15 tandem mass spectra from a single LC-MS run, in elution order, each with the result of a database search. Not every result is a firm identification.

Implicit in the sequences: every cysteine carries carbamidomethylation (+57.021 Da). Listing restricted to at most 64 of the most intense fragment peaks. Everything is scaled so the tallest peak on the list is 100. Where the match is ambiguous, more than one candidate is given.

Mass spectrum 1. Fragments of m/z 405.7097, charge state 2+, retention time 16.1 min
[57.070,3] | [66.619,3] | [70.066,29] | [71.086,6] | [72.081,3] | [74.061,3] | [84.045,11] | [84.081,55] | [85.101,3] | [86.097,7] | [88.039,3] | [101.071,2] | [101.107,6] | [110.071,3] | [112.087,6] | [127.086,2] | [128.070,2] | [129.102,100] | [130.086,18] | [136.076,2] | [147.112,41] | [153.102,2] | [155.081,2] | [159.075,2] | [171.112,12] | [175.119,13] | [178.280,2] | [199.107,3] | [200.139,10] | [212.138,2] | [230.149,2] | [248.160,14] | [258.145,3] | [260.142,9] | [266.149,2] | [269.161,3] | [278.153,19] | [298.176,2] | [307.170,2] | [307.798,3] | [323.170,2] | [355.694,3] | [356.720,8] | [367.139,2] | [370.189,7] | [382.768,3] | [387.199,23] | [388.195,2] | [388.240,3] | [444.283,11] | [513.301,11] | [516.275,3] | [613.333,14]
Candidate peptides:
1. AKS[+79.9663]PVTK (confidence 80%)
Observed mass: 809.405 Da
Explained peaks: Imm-P 70.066; Imm-V 72.081; Imm-T 74.061; Imm-K-NH3 84.081; Imm-K 101.107; y1-H2O 129.102; y1-NH3 130.086; y1 147.112; b2 200.139; y2-H2O 230.149; y2 248.160; b3-H3PO4 269.161; PVT internal 298.176; precursor-H3PO4++ 356.720; b3 367.139; y6++ 370.189; y4 444.283; y5-H3PO4 513.301

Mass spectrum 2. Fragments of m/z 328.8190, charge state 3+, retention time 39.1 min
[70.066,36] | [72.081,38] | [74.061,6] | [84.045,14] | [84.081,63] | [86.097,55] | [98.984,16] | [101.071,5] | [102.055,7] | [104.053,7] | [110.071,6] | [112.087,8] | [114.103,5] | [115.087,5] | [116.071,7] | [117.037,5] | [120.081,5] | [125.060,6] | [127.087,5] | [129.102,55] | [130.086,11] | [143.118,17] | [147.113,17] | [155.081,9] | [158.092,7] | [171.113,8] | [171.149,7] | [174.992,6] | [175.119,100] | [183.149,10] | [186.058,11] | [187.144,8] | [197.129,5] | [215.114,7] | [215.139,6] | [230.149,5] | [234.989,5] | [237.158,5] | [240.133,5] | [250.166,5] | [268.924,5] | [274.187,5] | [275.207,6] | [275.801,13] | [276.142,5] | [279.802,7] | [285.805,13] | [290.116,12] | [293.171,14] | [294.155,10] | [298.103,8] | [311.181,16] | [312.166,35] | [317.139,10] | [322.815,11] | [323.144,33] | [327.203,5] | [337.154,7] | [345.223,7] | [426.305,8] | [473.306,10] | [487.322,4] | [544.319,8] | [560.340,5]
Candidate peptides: no reliable match
Observed mass: 983.435 Da

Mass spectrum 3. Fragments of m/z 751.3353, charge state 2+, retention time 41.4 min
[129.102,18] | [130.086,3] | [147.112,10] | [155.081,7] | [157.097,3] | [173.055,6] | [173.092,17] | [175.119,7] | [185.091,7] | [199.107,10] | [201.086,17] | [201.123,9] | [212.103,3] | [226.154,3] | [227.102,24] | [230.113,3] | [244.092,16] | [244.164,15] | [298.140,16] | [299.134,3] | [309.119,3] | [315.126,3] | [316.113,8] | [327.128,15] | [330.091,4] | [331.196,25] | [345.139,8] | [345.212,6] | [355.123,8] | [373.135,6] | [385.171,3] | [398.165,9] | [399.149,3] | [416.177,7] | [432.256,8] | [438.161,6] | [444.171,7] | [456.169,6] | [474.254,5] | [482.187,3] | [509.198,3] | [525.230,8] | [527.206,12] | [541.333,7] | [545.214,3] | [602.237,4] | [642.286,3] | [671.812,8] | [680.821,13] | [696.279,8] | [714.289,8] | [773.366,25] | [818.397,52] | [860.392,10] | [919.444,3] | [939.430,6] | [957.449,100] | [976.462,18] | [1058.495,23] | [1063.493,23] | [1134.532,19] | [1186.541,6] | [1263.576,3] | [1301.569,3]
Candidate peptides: no peptide assigned
Observed mass: 1500.656 Da

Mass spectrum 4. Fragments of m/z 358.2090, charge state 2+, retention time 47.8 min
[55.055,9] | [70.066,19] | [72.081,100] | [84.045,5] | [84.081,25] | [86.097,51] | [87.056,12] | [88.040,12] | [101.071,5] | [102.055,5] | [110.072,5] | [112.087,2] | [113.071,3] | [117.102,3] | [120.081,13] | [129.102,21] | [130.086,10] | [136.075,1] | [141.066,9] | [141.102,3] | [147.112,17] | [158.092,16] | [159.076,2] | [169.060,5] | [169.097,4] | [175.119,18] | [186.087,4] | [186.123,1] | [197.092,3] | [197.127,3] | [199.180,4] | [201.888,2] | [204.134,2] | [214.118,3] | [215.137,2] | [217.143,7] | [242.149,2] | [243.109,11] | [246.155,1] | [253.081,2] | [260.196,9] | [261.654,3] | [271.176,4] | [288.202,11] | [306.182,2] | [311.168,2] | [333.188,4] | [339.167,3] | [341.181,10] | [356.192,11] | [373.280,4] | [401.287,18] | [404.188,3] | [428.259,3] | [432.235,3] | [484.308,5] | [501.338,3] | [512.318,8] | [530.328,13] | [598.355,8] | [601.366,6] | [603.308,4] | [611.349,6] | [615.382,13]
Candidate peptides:
1. GQGIVNK (confidence 30%)
Observed mass: 714.403 Da
Explained peaks: Imm-V 72.081; Imm-Q-NH3 84.045; Imm-K-NH3 84.081; Imm-L/I 86.097; Imm-N 87.056; Imm-Q 101.071; y1-H2O 129.102; y1-NH3 130.086; y1 147.112; a2 158.092; b2-NH3 169.060; b2 186.087; VN-CO internal 186.123; VN internal 214.118; b3 243.109; b4-NH3 339.167; b4 356.192; y5 530.328

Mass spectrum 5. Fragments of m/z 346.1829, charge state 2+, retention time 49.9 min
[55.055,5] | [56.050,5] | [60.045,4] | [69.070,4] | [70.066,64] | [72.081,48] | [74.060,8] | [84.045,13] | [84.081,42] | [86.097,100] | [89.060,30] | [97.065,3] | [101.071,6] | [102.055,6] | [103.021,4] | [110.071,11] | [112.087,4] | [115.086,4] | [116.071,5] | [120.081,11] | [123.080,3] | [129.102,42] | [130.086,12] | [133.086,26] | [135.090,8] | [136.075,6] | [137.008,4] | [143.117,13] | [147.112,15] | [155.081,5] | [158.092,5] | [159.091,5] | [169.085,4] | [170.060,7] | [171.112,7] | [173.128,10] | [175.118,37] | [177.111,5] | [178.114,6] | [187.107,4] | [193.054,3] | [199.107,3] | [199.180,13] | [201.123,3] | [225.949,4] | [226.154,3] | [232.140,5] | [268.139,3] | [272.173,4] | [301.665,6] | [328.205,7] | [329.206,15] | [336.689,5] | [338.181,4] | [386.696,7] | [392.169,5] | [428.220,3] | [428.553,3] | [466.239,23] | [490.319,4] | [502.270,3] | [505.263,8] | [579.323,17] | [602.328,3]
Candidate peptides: none found
Observed mass: 690.351 Da

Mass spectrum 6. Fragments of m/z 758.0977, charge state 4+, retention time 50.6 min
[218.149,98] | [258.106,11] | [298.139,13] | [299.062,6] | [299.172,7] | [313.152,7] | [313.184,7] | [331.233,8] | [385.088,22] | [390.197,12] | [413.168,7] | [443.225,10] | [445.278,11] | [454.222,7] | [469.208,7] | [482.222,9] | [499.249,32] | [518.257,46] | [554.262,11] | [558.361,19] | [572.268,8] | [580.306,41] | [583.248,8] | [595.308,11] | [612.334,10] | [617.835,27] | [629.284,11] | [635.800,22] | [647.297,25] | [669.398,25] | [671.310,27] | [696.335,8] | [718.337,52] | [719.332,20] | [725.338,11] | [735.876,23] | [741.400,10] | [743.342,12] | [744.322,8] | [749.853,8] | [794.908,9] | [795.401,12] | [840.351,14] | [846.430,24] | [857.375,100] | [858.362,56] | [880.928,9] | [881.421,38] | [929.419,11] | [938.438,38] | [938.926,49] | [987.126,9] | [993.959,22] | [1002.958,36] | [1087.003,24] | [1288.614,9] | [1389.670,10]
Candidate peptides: no confident match
Observed mass: 3028.362 Da

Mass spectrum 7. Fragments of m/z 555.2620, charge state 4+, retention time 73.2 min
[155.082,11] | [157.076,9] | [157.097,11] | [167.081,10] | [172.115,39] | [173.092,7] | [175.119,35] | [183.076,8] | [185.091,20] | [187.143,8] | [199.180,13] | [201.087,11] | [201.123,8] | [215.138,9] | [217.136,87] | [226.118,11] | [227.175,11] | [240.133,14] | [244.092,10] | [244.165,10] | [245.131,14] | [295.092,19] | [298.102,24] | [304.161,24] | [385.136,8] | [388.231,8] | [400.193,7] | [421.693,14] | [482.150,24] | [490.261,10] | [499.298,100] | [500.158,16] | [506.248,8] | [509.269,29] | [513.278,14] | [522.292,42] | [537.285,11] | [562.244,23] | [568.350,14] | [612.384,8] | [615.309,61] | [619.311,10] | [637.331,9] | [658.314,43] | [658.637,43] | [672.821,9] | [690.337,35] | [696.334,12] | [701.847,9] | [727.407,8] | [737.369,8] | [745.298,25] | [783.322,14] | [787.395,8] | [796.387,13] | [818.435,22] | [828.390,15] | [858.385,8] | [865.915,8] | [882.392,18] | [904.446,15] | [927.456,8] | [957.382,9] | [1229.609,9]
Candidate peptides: not identified
Observed mass: 2217.019 Da

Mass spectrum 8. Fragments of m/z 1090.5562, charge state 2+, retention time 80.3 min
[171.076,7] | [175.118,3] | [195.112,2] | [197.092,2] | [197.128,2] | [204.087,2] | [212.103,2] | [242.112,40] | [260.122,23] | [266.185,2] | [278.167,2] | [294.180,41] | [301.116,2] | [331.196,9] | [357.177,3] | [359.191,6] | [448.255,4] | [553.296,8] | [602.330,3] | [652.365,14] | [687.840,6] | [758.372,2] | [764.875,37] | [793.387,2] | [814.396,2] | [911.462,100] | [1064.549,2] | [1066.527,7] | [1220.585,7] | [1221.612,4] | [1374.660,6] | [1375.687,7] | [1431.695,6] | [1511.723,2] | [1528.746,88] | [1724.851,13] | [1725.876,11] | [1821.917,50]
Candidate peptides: no reliable match
Observed mass: 2179.098 Da

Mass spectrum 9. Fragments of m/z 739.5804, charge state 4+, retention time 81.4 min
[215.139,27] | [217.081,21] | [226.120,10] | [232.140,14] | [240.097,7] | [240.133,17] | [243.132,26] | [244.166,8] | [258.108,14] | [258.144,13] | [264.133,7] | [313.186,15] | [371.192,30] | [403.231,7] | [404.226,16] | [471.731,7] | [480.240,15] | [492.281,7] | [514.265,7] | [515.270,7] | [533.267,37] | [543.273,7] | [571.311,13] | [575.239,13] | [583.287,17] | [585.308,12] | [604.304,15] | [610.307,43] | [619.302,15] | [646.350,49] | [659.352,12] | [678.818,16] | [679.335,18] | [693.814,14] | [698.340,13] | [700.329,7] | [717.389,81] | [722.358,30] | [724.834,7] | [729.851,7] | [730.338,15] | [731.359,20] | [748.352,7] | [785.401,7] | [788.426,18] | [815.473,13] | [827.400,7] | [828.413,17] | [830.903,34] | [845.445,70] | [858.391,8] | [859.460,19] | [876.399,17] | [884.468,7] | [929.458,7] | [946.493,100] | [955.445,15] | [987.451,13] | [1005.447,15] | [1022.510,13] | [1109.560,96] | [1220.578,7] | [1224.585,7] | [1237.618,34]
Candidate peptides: unassigned
Observed mass: 2954.292 Da

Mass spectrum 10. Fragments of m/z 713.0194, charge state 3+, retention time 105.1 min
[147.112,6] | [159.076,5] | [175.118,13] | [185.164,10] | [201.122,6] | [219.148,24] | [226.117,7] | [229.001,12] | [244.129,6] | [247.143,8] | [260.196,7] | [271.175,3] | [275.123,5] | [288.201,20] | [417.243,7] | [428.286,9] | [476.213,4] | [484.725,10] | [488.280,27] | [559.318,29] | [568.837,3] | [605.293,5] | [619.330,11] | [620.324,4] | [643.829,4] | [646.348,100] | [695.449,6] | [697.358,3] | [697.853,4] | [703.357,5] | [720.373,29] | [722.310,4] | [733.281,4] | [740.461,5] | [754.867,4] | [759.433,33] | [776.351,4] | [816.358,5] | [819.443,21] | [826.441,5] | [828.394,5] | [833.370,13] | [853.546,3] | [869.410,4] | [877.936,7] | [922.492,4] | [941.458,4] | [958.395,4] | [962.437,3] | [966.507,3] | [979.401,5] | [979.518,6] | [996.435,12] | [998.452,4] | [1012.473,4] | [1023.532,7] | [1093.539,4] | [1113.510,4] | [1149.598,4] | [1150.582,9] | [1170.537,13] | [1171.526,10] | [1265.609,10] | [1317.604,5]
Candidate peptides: no confident match
Observed mass: 2136.036 Da

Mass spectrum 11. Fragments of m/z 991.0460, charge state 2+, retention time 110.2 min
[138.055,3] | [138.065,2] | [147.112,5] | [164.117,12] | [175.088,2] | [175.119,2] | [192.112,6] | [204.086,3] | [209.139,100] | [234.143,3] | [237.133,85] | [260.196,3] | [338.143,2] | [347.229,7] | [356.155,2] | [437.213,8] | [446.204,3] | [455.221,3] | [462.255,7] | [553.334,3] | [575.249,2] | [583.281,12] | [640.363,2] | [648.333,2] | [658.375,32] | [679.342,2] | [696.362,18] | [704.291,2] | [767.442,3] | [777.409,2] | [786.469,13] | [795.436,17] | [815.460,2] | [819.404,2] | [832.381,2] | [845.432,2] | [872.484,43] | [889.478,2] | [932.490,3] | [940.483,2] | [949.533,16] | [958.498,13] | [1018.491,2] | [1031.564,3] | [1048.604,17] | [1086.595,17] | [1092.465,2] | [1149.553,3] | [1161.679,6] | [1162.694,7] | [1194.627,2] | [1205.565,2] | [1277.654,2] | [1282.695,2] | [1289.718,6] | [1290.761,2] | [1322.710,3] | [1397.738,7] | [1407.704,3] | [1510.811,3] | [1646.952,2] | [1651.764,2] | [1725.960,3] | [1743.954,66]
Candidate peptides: no reliable match
Observed mass: 1980.077 Da
Part of the spectrum fits: HVPGGGSVQIVYKPVDLSK (2+), giving y1 147.112; y2 234.143; b2 237.133; y3 347.229; y4 462.255; y6 658.375; y7 786.469; b10 932.490; y8 949.533; b11 1031.564; y9 1048.604; b12 1194.627; y17 1743.954

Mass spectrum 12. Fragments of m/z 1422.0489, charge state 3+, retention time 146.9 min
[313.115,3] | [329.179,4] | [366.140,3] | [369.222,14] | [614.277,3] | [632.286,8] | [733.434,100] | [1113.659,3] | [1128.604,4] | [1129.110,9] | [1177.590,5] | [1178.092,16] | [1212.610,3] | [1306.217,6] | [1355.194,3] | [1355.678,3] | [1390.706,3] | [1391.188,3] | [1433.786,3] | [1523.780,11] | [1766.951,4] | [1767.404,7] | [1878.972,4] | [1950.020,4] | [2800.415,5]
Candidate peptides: none found
Observed mass: 4263.125 Da

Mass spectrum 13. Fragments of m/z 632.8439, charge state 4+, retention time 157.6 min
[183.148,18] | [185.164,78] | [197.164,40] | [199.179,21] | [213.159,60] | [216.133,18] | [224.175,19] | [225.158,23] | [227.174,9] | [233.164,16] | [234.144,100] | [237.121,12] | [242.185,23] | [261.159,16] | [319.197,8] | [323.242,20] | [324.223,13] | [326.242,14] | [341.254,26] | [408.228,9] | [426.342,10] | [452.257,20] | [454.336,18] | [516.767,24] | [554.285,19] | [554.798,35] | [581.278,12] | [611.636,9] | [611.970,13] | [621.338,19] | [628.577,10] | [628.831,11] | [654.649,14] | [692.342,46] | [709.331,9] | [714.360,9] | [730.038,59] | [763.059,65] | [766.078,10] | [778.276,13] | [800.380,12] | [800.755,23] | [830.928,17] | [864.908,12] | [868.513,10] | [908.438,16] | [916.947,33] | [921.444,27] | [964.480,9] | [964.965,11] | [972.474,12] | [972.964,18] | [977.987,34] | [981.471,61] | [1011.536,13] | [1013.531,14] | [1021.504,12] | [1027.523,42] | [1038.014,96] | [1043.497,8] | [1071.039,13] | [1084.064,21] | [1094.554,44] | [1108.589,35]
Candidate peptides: unassigned
Observed mass: 2527.346 Da

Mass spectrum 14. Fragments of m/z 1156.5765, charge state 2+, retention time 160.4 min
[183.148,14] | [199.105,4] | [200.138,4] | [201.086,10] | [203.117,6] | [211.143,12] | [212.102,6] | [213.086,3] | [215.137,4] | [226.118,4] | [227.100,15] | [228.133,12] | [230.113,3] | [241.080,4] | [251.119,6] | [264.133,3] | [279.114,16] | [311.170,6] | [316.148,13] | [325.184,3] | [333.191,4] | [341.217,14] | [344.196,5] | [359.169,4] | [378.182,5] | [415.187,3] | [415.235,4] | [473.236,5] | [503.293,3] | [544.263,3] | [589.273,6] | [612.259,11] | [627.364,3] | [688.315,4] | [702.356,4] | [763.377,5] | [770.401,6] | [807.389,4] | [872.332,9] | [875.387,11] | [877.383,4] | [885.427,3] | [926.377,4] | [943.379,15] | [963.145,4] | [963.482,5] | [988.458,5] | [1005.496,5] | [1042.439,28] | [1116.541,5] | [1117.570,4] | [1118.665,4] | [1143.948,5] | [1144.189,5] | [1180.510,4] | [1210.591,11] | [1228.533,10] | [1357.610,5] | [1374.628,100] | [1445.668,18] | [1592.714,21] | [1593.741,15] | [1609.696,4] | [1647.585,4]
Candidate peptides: not identified
Observed mass: 2311.138 Da

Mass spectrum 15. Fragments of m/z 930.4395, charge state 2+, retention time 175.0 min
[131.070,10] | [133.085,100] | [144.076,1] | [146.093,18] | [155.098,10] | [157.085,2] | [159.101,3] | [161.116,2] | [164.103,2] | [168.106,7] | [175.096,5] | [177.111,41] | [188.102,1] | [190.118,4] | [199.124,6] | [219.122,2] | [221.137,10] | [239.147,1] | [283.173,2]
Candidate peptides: not identified
Observed mass: 1858.864 Da

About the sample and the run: Species in the dataset: Macaca mulatta and Rattus norvegicus. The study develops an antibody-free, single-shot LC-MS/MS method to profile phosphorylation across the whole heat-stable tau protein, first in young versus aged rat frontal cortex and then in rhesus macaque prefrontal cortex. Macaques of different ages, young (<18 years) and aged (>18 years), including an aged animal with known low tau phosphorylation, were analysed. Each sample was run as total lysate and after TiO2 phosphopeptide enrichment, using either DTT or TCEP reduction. Digest: trypsin. MS instrument: Q Exactive.